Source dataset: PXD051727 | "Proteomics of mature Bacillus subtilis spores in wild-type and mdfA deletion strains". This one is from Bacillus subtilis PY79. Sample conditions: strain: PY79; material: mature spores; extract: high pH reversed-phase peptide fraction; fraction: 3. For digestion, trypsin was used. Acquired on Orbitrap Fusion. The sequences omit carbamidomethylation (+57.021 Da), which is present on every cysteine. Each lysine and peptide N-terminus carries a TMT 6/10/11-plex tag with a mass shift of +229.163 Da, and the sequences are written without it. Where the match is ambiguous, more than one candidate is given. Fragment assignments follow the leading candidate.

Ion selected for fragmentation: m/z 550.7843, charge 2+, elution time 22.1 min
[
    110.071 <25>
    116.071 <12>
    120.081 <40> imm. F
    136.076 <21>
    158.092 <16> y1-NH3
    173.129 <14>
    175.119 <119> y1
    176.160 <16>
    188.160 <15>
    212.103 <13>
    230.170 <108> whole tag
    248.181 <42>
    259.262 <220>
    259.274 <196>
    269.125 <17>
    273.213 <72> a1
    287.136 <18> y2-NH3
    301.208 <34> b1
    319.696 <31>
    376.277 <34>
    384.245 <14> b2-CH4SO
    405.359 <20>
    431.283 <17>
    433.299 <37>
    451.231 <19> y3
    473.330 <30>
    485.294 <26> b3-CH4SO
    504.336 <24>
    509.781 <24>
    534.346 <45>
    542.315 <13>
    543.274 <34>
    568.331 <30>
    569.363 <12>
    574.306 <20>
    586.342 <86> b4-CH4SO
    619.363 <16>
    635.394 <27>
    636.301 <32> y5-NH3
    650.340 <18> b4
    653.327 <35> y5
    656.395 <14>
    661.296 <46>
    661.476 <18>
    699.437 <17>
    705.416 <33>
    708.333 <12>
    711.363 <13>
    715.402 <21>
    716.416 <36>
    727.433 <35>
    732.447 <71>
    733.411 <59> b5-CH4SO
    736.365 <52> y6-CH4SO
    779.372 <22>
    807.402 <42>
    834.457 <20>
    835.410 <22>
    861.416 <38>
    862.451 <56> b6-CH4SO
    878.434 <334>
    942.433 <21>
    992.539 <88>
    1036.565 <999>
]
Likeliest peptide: AM[Oxidation]TTFER 90%
Precursor mass error: +0.5 ppm
Bond coverage: 4 of 6
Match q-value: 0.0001